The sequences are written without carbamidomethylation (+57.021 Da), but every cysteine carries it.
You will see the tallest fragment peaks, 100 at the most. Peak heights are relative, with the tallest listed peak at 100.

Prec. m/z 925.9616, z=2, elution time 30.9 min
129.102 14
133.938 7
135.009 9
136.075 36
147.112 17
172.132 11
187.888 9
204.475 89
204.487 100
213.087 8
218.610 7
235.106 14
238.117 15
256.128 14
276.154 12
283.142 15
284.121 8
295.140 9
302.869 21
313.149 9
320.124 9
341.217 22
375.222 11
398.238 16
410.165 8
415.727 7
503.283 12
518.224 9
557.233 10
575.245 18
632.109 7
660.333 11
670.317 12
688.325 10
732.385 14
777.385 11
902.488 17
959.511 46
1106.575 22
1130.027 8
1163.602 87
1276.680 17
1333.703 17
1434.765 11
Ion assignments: 129.102 is y1-H2O+, 147.112 is y1+, 235.106 is a2+, 238.117 is int. GPT-H2O, 256.128 is int. GPT, 276.154 is y2+, 313.149 is int. GPTG, 320.124 is b3+, 375.222 is y3+, 503.283 is y4+, 518.224 is b5+, 557.233 is b6-H2O+, 575.245 is b6+, 660.333 is a7+, 670.317 is b7-H2O+, 688.325 is b7+, 732.385 is y6+, 902.488 is y8+, 959.511 is y9+, 1106.575 is y10+, 1163.602 is y11+, 1276.680 is y12+, 1333.703 is y13+, 1434.765 is y14+
Possible peptides:
* N[+0.9840]FGPTGIGFGGLTQQVEK, probability 98%
PTMs: deamidation on N1
Monoisotopic mass: 1849.9210 Da
Matched intensity: 51%
Backbone bonds with an ion: 13 of 17
Organism: Mus musculus
Measured neutral mass: 1849.909 Da
Residues whose order the peaks leave open: N1-G3, G11-L12, T13-Q14

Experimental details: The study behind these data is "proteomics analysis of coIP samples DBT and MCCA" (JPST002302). Sample: Mus musculus. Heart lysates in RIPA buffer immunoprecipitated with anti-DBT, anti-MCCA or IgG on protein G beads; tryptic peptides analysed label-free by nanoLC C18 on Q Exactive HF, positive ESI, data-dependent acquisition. Recorded for this sample: treatment: anti-DBT antibody pull-down. Protease: trypsin. The experiment used HCD for fragmentation.